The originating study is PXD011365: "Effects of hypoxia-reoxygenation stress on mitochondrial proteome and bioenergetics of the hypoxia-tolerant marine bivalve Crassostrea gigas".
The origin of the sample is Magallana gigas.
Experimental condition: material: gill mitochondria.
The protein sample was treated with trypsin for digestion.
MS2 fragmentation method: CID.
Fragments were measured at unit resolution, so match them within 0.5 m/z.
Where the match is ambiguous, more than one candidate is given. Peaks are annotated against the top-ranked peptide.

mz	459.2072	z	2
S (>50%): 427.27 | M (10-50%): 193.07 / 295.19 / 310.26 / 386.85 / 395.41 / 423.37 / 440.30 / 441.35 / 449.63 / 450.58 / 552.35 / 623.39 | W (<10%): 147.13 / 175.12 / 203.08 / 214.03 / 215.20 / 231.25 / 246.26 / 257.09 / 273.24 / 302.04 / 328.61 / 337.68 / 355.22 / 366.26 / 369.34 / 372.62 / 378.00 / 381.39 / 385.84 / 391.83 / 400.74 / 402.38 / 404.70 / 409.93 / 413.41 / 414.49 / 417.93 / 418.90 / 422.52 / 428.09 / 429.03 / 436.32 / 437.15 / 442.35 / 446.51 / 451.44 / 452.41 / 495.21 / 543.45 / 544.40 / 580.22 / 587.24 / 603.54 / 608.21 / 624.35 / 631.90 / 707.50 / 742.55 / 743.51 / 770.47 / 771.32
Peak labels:
m/z 147.13: y1+
m/z 295.19: b2+
m/z 310.26: y2+
m/z 366.26: b3+
m/z 423.37: y3+
m/z 450.58: precursor-H2O++
m/z 495.21: b4+
m/z 552.35: y4+
m/z 608.21: b5+
m/z 623.39: y5+
m/z 624.35: y5+ M+1
m/z 770.47: y6+
m/z 771.32: b6+
What it could be:
1. M[Oxidation]M[Oxidation]AEIYK - very strong
Bond coverage: 6 of 6
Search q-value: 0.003